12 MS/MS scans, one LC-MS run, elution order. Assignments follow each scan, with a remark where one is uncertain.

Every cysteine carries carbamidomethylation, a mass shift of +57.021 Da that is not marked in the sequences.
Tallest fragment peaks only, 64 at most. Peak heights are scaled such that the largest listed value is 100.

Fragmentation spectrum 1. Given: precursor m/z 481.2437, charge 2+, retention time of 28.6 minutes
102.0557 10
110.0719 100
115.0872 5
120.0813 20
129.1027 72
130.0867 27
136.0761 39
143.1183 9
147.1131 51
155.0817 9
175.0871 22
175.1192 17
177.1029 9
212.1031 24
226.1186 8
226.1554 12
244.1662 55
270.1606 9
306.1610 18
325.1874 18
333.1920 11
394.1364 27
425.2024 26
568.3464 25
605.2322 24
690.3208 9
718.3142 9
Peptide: (+26)-DDHPNLPK, probability 80%; another sequence or form, probability 20%
Peaks accounted for: y1 147.1131; y2 244.1662; y5 568.3464; b3 394.1364; b5 605.2322; b6 718.3142; y1-H2O 129.1027; y1-NH3 130.0867; y2-H2O 226.1554; a6 690.3208; int. PN 212.1031; int. PNL 325.1874; Imm-H 110.0719

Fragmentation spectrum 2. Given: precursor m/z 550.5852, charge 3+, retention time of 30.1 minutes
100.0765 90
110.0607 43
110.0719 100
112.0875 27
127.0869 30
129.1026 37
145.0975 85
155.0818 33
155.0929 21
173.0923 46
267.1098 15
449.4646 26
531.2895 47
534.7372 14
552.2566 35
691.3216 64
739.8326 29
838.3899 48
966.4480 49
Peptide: ATSGTEHQFCGGRLE, probability 90%
Mass error: +4.5 ppm
Bond coverage: 6 of 14
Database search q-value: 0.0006
Specificity: one end was not made by the enzyme
Peaks accounted for: y5 531.2895; y6 691.3216; y7 838.3899; y8 966.4480; y9²⁺ 552.2566; b2 173.0923; b2-H2O 155.0818; a2 145.0975; int. EH 267.1098; Imm-H 110.0719; Imm-R-NH3 112.0875

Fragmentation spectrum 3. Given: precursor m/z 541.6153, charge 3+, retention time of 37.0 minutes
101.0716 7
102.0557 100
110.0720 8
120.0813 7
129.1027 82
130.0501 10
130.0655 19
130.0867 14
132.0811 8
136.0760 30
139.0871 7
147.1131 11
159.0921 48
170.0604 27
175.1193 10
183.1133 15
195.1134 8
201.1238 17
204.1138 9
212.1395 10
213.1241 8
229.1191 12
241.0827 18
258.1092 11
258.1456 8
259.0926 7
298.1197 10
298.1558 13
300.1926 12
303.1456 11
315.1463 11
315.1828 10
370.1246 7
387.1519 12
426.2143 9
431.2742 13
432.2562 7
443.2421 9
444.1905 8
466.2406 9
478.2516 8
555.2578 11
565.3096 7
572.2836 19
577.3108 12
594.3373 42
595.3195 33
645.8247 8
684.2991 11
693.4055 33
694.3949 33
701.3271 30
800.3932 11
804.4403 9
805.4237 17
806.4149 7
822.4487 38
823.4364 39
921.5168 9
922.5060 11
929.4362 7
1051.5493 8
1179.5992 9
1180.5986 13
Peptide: KWQEEVEVYRQK with an M+1 precursor, probability 85%; another sequence or form, probability 15%
Bond coverage: 9 of 11
Peaks accounted for: y1 147.1131; y3 431.2742; y4 594.3373; y5 693.4055; y6 822.4487; y7 921.5168; y9 1179.5992; b2 315.1828; b3 443.2421; b4 572.2836; b5 701.3271; b6 800.3932; b7 929.4362; y1-H2O 129.1027; y1-NH3 130.0867; y2-NH3 258.1456; y4-NH3 577.3108; y6-H2O 804.4403; y6-NH3 805.4237; y10-NH3²⁺ 645.8247; b2-NH3 298.1558; b3-NH3 426.2143; b4-NH3 555.2578; b5-NH3 684.2991; int. EV-CO 201.1238; int. EV 229.1191; int. EE-H2O 241.0827; int. QE 258.1092; int. EE 259.0926; int. WQ 315.1463; int. QEE 387.1519; int. WQE 444.1905; Imm-Q 101.0716; Imm-E 102.0557; Imm-Y 136.0760; Imm-W 159.0921; y9 iso1 1180.5986

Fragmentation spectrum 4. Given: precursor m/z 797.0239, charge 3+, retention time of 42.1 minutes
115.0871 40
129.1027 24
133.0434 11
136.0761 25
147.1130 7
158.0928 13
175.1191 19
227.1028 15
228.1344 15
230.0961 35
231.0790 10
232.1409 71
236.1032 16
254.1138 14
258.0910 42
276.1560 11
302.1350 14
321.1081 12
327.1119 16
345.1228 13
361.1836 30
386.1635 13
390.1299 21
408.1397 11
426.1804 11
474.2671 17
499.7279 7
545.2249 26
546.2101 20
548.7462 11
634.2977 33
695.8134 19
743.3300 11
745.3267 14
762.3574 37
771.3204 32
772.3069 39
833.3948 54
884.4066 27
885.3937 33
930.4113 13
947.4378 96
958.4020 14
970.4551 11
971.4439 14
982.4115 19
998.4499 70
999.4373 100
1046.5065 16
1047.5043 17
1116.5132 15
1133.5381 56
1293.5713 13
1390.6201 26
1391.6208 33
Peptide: NCRNPELN(deam)PCSVNAQCIEGR, probability 55%; NCRN(deam)PELNPCSVNAQCIEGR, probability 30%; N(deam)CRNPELNPCSVNAQCIEGR, probability 5%
Peaks accounted for, assuming the first: y1 175.1191; y2 232.1409; y3 361.1836; y4 474.2671; y5 634.2977; y6 762.3574; y7 833.3948; y8 947.4378; y9 1046.5065; y10 1133.5381; y11 1293.5713; y12 1390.6201; y12²⁺ 695.8134; b4 545.2249; b6 771.3204; b6²⁺ 386.1635; b7 884.4066; b8 999.4373; b9²⁺ 548.7462; b16²⁺ 958.4020; y1-NH3 158.0928; y6-NH3 745.3267; y8-NH3 930.4113; y10-NH3 1116.5132; b8-NH3 982.4115; a6 743.3300; a8 971.4439; int. PE 227.1028; int. PC-CO 230.0961; int. PC 258.0910; int. PCS-H2O 327.1119; int. PCS 345.1228; Imm-C(cam) 133.0434; y9 iso1 1047.5043; y12 iso1 1391.6208

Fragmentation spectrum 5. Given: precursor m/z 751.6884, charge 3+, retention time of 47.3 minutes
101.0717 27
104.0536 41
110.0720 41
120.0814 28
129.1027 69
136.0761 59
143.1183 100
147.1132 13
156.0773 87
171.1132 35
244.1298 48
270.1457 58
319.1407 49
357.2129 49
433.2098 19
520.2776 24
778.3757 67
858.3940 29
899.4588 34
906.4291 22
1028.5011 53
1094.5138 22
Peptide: AVSDRELQEMSTQGSNYIN(-nh3)K, probability 75%; another sequence or form, probability 25%
Peaks accounted for: y1 147.1132; y2 244.1298; y3 357.2129; y4 520.2776; y7 778.3757; y8 906.4291; y10 1094.5138; b2 171.1132; b8 899.4588; b9 1028.5011; y1-H2O 129.1027; b16-H2O²⁺ 858.3940; a2 143.1183; Imm-Q 101.0717; Imm-M 104.0536; Imm-Y 136.0761

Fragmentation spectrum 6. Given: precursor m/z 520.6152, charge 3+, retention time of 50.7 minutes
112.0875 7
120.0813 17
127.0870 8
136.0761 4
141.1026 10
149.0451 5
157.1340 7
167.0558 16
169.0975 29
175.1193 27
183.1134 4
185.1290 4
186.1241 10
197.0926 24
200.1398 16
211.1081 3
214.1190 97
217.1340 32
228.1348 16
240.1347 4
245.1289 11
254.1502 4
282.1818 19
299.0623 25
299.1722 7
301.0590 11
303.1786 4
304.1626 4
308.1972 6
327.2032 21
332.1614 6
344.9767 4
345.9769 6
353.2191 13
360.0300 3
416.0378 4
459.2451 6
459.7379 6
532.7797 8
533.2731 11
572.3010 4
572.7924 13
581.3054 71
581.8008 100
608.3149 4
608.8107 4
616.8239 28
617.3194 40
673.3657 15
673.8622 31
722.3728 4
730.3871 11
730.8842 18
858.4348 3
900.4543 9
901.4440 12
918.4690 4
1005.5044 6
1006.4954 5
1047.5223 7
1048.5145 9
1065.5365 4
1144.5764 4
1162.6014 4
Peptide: VNLAPFSEELRQ(deam)R, probability 95%
Mass error: +8.6 ppm
Bond coverage: 9 of 12
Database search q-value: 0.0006
Peaks accounted for: y1 175.1193; y2 304.1626; y7 918.4690; y7²⁺ 459.7379; y8 1065.5365; y8²⁺ 533.2731; y9 1162.6014; y9²⁺ 581.8008; y10²⁺ 617.3194; y11²⁺ 673.8622; y12²⁺ 730.8842; b2 214.1190; b3 327.2032; b8 858.4348; y7-H2O 900.4543; y7-NH3 901.4440; y8-H2O 1047.5223; y8-NH3 1048.5145; y9-H2O 1144.5764; y9-H2O²⁺ 572.7924; y10-H2O²⁺ 608.3149; y10-NH3²⁺ 608.8107; y12-NH3²⁺ 722.3728; b2-NH3 197.0926; a2 186.1241; int. AP-CO 141.1026; int. LA-CO 157.1340; int. AP 169.0975; int. LA 185.1290; int. NL-CO 200.1398; int. PF-CO 217.1340; int. NL 228.1348; int. PF 245.1289; int. LAP 282.1818; int. NLA 299.1722; int. PFS 332.1614; Imm-R-NH3 112.0875; Imm-F 120.0813

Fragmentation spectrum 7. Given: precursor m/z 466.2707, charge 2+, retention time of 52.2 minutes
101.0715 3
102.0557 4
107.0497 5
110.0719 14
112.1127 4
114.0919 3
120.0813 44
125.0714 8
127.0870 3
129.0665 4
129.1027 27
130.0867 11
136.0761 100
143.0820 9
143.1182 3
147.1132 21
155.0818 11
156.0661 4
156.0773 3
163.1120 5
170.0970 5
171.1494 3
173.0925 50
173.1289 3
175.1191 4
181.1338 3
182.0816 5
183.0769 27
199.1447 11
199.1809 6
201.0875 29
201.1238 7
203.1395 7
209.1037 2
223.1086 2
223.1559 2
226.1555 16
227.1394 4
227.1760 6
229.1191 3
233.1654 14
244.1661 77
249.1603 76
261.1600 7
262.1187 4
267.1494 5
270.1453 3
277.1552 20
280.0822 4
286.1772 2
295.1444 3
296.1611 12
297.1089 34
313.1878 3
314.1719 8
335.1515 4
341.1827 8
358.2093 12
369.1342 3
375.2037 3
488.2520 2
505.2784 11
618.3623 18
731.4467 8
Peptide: EALLLMNK, probability 99%
Mass error: +6.4 ppm
Bond coverage: 5 of 7
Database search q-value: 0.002
Specificity: one end was not made by the enzyme
Peaks accounted for: y1 147.1132; y2 261.1600; y4 505.2784; y5 618.3623; y6 731.4467; b2 201.0875; b3 314.1719; y1-H2O 129.1027; y1-NH3 130.0867; y4-NH3 488.2520; b2-H2O 183.0769; b3-H2O 296.1611; a1 102.0557; a2 173.0925; a3 286.1772

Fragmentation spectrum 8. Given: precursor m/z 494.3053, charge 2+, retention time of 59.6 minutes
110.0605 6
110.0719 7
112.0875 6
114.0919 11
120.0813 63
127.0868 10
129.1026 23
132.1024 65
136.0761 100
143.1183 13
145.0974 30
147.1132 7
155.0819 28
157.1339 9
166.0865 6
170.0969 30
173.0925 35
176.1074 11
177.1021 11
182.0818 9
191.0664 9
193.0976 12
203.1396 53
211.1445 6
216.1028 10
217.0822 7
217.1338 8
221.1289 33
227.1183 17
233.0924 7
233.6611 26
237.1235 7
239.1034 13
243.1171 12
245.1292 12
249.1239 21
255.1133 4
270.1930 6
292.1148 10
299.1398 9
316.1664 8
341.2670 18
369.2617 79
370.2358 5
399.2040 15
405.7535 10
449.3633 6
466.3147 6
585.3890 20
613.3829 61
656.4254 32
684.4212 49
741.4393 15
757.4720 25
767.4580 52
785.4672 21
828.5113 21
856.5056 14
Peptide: RLVPFATAL, probability 99%
Mass error: +4.8 ppm
Bond coverage: 7 of 8
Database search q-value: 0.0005
Specificity: one end was not made by the enzyme
Peaks accounted for: y1 132.1024; y2 203.1396; b2 270.1930; b3 369.2617; b4 466.3147; b4²⁺ 233.6611; b5 613.3829; b6 684.4212; b7 785.4672; b8 856.5056; y1-H2O 114.0919; b7-H2O 767.4580; a3 341.2670; a5 585.3890; a6 656.4254; a7 757.4720; a8 828.5113; int. AT-CO 145.0974; int. AT-H2O 155.0819; int. AT 173.0925; int. PF-CO 217.1338; int. PF 245.1292; int. PFA 316.1664; Imm-R-NH3 112.0875; Imm-F 120.0813

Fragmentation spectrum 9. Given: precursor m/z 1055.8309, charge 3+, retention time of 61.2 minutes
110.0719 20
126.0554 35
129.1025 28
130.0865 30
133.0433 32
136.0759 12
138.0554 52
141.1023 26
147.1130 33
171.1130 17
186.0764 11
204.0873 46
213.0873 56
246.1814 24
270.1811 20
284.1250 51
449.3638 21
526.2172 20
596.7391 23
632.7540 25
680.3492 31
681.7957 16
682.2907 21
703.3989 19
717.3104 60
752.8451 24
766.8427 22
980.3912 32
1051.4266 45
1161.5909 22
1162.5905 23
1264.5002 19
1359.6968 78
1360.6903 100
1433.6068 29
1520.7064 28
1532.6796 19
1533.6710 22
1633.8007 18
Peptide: APDAGGCVHADPDLGVLCPTGCQ(deam)LQDTLVK, probability 65%; APDAGGCVHADPDLGVLCPTGCQLQDTLVK with an M+1 precursor, probability 5%; another sequence or form, probability 30%
Peaks accounted for, assuming the first: y1 147.1130; y2 246.1814; y6 703.3989; y12 1360.6903; y13 1520.7064; y14 1633.8007; b3 284.1250; b11 1051.4266; b11²⁺ 526.2172; b15 1433.6068; b15²⁺ 717.3104; b16 1532.6796; b16²⁺ 766.8427; y1-H2O 129.1025; y1-NH3 130.0865; a2 141.1023; int. LG 171.1130; int. PD 213.0873; int. LGV 270.1811; Imm-H 110.0719; Imm-C(cam) 133.0433; b16 iso1 1533.6710

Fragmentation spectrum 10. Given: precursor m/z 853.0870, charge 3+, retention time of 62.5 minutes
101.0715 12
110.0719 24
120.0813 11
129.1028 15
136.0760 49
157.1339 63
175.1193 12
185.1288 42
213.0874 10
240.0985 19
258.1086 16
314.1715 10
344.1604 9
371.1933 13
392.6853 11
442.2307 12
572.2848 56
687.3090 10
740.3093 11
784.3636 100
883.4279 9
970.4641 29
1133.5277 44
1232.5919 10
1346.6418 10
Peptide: ALEQLYLEHNNVYSVPDSYFR, probability 99%
Mass error: +4.2 ppm
Bond coverage: 12 of 20
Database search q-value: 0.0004
Specificity: one end was not made by the enzyme
Peaks accounted for: y1 175.1193; y4 572.2848; y5 687.3090; y5²⁺ 344.1604; y6 784.3636; y6²⁺ 392.6853; y7 883.4279; y8 970.4641; y9 1133.5277; y10 1232.5919; y11 1346.6418; b2 185.1288; b3 314.1715; b4 442.2307; a2 157.1339; int. PD 213.0874; int. EQ-H2O 240.0985; int. EQ 258.1086; int. LEQ 371.1933; Imm-Q 101.0715; Imm-H 110.0719; Imm-F 120.0813; Imm-Y 136.0760

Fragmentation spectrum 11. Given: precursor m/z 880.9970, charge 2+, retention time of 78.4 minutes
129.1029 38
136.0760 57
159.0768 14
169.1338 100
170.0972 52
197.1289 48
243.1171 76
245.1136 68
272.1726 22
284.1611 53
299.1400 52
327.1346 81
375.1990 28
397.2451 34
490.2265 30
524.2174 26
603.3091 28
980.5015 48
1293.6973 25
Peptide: TGLPVSLLTLYLDNNK, probability 90%
Mass error: +4.2 ppm
Bond coverage: 6 of 15
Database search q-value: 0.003
Specificity: one end was not made by the enzyme
Peaks accounted for: y3 375.1990; y4 490.2265; y5 603.3091; y8 980.5015; y11 1293.6973; b2 159.0768; y1-H2O 129.1029; int. PVS 284.1611; int. LPVS 397.2451; Imm-Y 136.0760

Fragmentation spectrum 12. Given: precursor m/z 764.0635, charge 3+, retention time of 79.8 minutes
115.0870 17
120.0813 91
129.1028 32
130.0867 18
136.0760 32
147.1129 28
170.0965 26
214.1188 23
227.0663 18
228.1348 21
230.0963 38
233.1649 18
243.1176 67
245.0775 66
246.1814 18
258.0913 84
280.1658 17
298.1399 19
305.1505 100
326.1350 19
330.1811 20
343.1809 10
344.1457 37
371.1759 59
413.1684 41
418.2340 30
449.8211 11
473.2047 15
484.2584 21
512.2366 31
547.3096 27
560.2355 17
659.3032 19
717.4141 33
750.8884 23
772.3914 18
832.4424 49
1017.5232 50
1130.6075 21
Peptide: EDVFLSVPCILGQN(deam)GISDVVK, probability 99%
Mass error: +5.4 ppm
Bond coverage: 10 of 20
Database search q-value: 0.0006
Peaks accounted for: y1 147.1129; y2 246.1814; y5 547.3096; y7 717.4141; y8 832.4424; y10 1017.5232; y11 1130.6075; y14²⁺ 750.8884; b2 245.0775; b3 344.1457; y1-H2O 129.1028; y1-NH3 130.0867; b2-H2O 227.0663; b3-H2O 326.1350; b4-H2O 473.2047; b7-H2O 772.3914; int. PC-CO 230.0963; int. PC 258.0913; int. PCI 371.1759; int. PCIL 484.2584; Imm-F 120.0813

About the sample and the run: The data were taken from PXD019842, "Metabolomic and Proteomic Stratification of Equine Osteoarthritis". The sample originates from Equus caballus. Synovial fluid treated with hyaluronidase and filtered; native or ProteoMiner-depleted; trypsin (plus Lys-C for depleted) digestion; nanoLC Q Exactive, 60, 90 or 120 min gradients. Cleavage enzyme: trypsin. The experiment used Q Exactive as its mass spectrometer.